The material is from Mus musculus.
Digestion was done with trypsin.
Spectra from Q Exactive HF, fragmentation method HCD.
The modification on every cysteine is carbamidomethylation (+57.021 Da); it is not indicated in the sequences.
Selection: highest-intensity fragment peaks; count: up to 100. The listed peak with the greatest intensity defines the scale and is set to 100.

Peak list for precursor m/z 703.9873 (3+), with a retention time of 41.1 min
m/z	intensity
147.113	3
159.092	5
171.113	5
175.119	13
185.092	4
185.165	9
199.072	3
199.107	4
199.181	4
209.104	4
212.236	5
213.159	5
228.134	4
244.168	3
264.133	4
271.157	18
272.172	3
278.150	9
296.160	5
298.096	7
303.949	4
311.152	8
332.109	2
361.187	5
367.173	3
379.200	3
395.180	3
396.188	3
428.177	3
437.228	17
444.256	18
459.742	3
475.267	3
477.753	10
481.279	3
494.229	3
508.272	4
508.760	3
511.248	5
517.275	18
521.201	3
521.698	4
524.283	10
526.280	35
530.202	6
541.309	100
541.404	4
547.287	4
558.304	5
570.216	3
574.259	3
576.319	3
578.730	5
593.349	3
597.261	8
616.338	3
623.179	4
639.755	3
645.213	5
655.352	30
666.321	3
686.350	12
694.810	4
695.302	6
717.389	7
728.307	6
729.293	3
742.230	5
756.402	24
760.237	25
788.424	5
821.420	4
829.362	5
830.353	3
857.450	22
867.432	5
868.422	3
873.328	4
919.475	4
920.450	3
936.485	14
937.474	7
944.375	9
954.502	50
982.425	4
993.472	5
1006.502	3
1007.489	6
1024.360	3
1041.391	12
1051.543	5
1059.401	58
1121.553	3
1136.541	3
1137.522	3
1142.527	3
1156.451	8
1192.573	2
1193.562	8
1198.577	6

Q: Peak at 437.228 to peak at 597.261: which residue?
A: The match is cysteine (C) with carbamidomethylation: gap 160.033, residue mass 160.031.

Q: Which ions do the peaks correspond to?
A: 159.092 is Imm-W | 171.113 is PT-CO internal | 175.119 is y1 | 199.107 is PT internal | 271.157 is y5²⁺ | 272.172 is a2 | 278.150 is PPT-H2O internal | 296.160 is PPT internal | 298.096 is HC internal | 332.109 is TDD internal | 437.228 is b3 | 444.256 is y4 | 477.753 is y9²⁺ | 511.248 is PPTTN internal | 517.275 is y10-H2O²⁺ | 521.201 is b8-H2O²⁺ | 521.698 is b8-H2O²⁺+i | 524.283 is y5-NH3 | 526.280 is y10²⁺ | 530.202 is b8²⁺ | 541.309 is y5 | 578.730 is b9²⁺ | 597.261 is b4 | 655.352 is y6 | 728.307 is b5 | 756.402 is y7 | 857.450 is y8 | 936.485 is y9-H2O | 937.474 is y9-NH3 | 944.375 is b7 | 954.502 is y9 | 1041.391 is b8-H2O | 1051.543 is y10 | 1059.401 is b8 | 1156.451 is b9

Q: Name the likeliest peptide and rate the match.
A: WLHCMTDDPPTTNPPTAR [99%]

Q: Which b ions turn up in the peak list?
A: b3, b4, b5, b7, b8 and b9.

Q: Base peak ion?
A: The peak at m/z 541.309 is assigned to y5, which represents the last 5 residues (PPTAR), charge 1+.